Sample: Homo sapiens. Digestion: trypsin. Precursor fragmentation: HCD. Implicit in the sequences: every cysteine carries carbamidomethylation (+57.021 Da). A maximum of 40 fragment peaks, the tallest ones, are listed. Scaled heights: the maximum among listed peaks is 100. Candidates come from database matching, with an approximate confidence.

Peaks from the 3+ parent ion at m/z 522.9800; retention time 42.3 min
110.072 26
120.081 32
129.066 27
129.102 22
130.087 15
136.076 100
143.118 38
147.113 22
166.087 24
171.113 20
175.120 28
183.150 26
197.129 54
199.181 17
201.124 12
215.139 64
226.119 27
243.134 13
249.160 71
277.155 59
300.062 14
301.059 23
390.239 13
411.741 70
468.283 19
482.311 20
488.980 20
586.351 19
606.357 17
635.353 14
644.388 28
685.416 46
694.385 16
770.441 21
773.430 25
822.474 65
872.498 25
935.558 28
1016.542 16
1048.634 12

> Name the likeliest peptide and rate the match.
1. EILYLIHVRPWK (0.90)

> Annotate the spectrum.
110.07 imm H; 129.10 y1-18; 130.09 y1-17; 136.08 imm Y; 147.11 y1; 215.14 a2; 243.13 b2; 249.16 int LY-28; 277.16 int LY; 390.24 int ILY; 411.74 y6^2; 468.28 y7^2; 586.35 y4; 606.36 y9^2; 685.42 y5; 822.47 y6; 935.56 y7; 1048.63 y8

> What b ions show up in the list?
b2.

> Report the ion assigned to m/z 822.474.
The signal at m/z 822.474 corresponds to y6, namely the last 6 residues (HVRPWK), charge 1+.

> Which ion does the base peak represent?
m/z 136.076 is identified as imm Y, representing the immonium ion of tyrosine.